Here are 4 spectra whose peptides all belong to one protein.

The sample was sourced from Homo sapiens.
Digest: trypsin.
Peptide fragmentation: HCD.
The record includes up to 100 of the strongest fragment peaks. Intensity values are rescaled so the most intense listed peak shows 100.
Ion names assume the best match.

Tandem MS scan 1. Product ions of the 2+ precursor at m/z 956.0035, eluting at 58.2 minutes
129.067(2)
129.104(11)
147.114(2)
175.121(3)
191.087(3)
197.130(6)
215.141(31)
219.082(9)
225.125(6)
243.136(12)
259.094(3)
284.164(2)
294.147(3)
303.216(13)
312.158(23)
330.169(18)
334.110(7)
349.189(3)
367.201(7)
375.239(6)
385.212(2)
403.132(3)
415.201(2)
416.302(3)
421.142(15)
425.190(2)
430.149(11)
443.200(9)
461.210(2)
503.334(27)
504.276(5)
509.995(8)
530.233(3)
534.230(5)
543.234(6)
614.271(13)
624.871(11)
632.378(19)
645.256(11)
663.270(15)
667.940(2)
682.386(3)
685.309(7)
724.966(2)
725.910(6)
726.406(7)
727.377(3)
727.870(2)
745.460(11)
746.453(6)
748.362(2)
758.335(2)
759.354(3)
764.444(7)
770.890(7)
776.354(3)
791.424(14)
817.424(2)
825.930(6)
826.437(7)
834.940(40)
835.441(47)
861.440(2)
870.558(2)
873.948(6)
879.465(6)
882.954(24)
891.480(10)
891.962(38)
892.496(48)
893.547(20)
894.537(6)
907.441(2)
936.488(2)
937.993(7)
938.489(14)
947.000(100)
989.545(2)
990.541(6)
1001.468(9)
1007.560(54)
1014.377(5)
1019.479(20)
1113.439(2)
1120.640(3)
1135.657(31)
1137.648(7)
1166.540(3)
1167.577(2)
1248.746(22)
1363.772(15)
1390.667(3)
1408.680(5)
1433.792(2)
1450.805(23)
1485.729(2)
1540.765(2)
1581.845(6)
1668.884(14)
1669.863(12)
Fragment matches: 147.114 (y1), 303.216 (y2), 416.302 (y3), 503.334 (y4), 632.378 (y5), 745.460 (y6), 1007.560 (y8), 1135.657 (y9), 1248.746 (y10), 624.871 (y10²⁺), 1363.772 (y11), 682.386 (y11²⁺), 1450.805 (y12), 725.910 (y12²⁺), 1581.845 (y13), 791.424 (y13²⁺), 1668.884 (y14), 834.940 (y14²⁺), 891.480 (y15²⁺), 243.136 (b2), 330.169 (b3), 461.210 (b4), 663.270 (b6), 776.354 (b7), 1019.479 (b9), 1166.540 (b10), 1408.680 (b12), 748.362 (b13²⁺), 882.954 (b15²⁺), 129.104 (y1-H2O), 989.545 (y8-H2O), 990.541 (y8-NH3), 1433.792 (y12-NH3), 825.930 (y14-H2O²⁺), 826.437 (y14-NH3²⁺), 225.125 (b2-H2O), 312.158 (b3-H2O), 443.200 (b4-H2O), 530.233 (b5-H2O), 645.256 (b6-H2O), 758.335 (b7-H2O), 1001.468 (b9-H2O), 1390.667 (b12-H2O), 873.948 (b15-H2O²⁺), 215.141 (a2), 947.000 (precursor-H2O²⁺), 191.087 (internal SM-CO), 219.082 (internal SM), 334.110 (internal MSD), 421.142 (internal SMSD), 726.406 (y12²⁺+i), 835.441 (y14²⁺+i)
Match: EISMSDLKDFLESIRK
Confidence: near certain

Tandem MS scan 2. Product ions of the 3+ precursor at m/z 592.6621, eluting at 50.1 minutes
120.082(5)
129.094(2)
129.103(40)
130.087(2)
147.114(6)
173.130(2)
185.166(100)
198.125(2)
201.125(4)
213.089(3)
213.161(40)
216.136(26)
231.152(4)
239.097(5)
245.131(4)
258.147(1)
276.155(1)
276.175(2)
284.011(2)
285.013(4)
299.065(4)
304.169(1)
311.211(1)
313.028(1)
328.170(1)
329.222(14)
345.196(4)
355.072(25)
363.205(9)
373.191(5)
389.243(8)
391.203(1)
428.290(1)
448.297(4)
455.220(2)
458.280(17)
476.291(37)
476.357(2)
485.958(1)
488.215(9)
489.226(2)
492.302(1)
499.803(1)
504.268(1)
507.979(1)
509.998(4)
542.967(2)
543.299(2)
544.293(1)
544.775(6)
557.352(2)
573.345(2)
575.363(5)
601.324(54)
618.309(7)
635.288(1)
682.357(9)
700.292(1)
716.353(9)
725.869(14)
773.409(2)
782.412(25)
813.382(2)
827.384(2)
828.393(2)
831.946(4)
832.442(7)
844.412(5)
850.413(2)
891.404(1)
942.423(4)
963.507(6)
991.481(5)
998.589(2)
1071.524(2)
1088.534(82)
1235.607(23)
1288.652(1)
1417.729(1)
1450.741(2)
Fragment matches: 147.114 (y1), 276.155 (y2), 389.243 (y3), 504.268 (y4), 601.324 (y5), 716.353 (y6), 844.412 (y7), 991.481 (y8), 1088.534 (y9), 544.775 (y9²⁺), 1235.607 (y10), 618.309 (y10²⁺), 682.357 (y11²⁺), 1450.741 (y12), 725.869 (y12²⁺), 782.412 (y13²⁺), 831.946 (y14²⁺), 213.161 (b2), 129.103 (y1-H2O), 130.087 (y1-NH3), 258.147 (y2-H2O), 827.384 (y7-NH3), 773.409 (y13-H2O²⁺), 458.280 (b8-NH3²⁺), 185.166 (a2), 173.130 (internal IS-CO), 198.125 (internal SK-H2O), 201.125 (internal IS), 213.089 (internal DP), 216.136 (internal SK), 245.131 (internal FP), 276.175 (internal KF), 311.211 (internal ISK-H2O), 329.222 (internal ISK), 345.196 (internal SKF-H2O), 363.205 (internal SKF), 373.191 (internal PFQ), 428.290 (internal VISK), 455.220 (internal PDLE), 476.291 (internal ISKF), 488.215 (internal PFQD), 120.082 (imm F), 828.393 (y7-NH3+i), 832.442 (y14²⁺+i)
Match: IVISKFPFQDPDLEK
Confidence: near certain

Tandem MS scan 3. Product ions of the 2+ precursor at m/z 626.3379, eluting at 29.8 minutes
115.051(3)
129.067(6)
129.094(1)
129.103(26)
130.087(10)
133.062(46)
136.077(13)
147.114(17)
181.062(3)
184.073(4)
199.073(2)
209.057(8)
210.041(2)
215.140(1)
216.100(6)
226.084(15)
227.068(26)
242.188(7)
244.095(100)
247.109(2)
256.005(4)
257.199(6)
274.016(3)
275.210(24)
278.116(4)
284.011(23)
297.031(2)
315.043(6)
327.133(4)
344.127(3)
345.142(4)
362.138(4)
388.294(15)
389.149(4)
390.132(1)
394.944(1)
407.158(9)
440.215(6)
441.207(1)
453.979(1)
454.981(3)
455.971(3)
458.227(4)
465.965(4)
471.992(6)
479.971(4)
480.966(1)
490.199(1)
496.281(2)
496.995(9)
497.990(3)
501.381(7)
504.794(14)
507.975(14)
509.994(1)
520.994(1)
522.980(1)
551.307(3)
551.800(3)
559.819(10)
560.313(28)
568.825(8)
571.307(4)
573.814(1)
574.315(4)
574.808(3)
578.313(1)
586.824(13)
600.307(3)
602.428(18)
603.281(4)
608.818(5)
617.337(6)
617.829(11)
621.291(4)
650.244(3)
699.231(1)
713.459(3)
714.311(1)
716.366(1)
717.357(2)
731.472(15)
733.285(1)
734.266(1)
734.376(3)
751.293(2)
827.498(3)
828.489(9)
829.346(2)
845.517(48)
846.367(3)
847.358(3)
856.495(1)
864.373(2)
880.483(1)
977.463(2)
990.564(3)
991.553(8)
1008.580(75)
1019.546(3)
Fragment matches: 147.114 (y1), 275.210 (y2), 388.294 (y3), 501.381 (y4), 602.428 (y5), 731.472 (y6), 845.517 (y7), 1008.580 (y8), 504.794 (y8²⁺), 568.825 (y9²⁺), 244.095 (b2), 407.158 (b3), 650.244 (b5), 751.293 (b6), 864.373 (b7), 977.463 (b8), 129.103 (y1-H2O), 130.087 (y1-NH3), 257.199 (y2-H2O), 713.459 (y6-H2O), 827.498 (y7-H2O), 828.489 (y7-NH3), 990.564 (y8-H2O), 991.553 (y8-NH3), 496.281 (y8-NH3²⁺), 559.819 (y9-H2O²⁺), 560.313 (y9-NH3²⁺), 226.084 (b2-H2O), 227.068 (b2-NH3), 389.149 (b3-H2O), 390.132 (b3-NH3), 733.285 (b6-H2O), 734.266 (b6-NH3), 846.367 (b7-H2O), 847.358 (b7-NH3), 216.100 (a2), 617.337 (precursor-H2O²⁺), 617.829 (precursor-NH3²⁺), 215.140 (internal TL), 242.188 (internal LK), 278.116 (internal YN), 327.133 (internal NET-H2O), 345.142 (internal NET), 458.227 (internal NETL), 136.077 (imm Y)
Match: DQYNETLLKK
Confidence: near certain

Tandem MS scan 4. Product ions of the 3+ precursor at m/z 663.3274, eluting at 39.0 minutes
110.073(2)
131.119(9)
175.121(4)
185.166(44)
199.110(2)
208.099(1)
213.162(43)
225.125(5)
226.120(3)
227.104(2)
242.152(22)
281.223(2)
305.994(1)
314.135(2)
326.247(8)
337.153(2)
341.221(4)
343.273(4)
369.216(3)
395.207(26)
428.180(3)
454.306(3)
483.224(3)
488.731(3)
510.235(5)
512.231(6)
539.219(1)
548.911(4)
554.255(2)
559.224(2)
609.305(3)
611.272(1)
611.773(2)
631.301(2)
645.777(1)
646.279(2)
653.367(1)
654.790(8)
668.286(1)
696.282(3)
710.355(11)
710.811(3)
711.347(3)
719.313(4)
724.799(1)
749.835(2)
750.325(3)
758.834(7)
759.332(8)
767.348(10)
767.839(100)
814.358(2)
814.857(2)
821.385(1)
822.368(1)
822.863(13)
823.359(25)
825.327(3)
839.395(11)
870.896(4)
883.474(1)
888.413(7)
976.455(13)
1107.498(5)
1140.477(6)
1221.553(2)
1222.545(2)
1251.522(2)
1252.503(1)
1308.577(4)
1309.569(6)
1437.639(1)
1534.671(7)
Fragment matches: 175.121 (y1), 395.207 (y3), 510.235 (y4), 609.305 (y5), 710.355 (y6), 839.395 (y7), 976.455 (y8), 488.731 (y8²⁺), 1107.498 (y9), 554.255 (y9²⁺), 1221.553 (y10), 611.272 (y10²⁺), 1308.577 (y11), 654.790 (y11²⁺), 719.313 (y12²⁺), 1534.671 (y13), 767.839 (y13²⁺), 888.413 (y15²⁺), 213.162 (b2), 326.247 (b3), 454.306 (b4), 821.385 (y7-H2O), 822.368 (y7-NH3), 646.279 (y11-NH3²⁺), 758.834 (y13-H2O²⁺), 759.332 (y13-NH3²⁺), 822.863 (y14-H2O²⁺), 823.359 (y14-NH3²⁺), 631.301 (b11-NH3²⁺), 185.166 (a2), 199.110 (internal PQ[+0.9840]-CO), 226.120 (internal QP), 227.104 (internal PQ[+0.9840]), 242.152 (internal LQ), 314.135 (internal PQ[+0.9840]S), 341.221 (internal VLQ), 428.180 (internal PQ[+0.9840]SN), 559.224 (internal PQ[+0.9840]SNM), 696.282 (internal PQ[+0.9840]SNMH), 110.073 (imm H), 611.773 (y10²⁺+i), 1309.569 (y11+i)
Match: LVLQPQ[+0.9840]SNMHETVDGYR
Confidence: very likely

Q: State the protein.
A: Exocyst complex component 6 (EXOC6, Q8TAG9).

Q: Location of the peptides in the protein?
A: EISMSDLKDFLESIRK (194-209), LVLQPQSNMHETVDGYR (316-332), DQYNETLLKK (422-431), IVISKFPFQDPDLEK (458-472).

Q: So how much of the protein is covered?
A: 58 of its 804 residues (7%).